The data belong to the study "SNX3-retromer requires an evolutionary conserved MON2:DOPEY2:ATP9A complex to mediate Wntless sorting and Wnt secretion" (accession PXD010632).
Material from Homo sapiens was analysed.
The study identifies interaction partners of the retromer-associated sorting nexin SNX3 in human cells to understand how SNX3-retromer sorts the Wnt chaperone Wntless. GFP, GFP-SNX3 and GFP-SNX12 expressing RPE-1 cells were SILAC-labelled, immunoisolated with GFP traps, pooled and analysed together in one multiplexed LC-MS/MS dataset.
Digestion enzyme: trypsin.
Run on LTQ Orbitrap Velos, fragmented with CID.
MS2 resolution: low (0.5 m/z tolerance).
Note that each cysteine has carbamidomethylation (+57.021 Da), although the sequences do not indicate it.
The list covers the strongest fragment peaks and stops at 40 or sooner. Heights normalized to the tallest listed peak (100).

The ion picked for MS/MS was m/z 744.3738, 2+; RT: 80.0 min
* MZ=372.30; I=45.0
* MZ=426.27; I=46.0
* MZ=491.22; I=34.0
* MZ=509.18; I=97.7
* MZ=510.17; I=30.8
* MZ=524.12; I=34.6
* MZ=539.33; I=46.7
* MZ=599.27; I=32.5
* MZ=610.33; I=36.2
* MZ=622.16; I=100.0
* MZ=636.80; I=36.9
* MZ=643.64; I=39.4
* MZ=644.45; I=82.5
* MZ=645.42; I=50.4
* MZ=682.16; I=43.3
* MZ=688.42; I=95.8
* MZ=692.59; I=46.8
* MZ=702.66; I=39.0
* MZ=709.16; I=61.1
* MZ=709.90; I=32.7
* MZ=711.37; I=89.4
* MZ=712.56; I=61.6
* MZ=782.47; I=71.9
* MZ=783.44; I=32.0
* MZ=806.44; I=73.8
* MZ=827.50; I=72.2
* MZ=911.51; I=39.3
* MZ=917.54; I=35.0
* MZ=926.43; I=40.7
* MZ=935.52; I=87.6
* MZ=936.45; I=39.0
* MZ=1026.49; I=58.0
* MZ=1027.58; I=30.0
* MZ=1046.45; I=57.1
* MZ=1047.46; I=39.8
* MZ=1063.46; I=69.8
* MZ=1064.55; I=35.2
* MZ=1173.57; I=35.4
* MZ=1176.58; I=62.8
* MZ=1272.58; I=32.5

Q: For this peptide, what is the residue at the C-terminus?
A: R, that is, arginine.

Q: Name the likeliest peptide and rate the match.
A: SQVM[Oxidation]DEATALQLR[Label:13C(6)15N(4)]
Estimated probability: 0.99

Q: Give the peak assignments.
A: 711.37 y6; 782.47 y7; 1026.49 y9; 539.33 y4; 426.27 y3; 911.51 y8; 636.80 y11++; 610.33 y5; 1173.57 y10; 1272.58 y11; 783.44 y7 13C; 1027.58 y9 13C

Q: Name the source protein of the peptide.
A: Plectin (PLEC, Q15149), residues 4037 to 4049.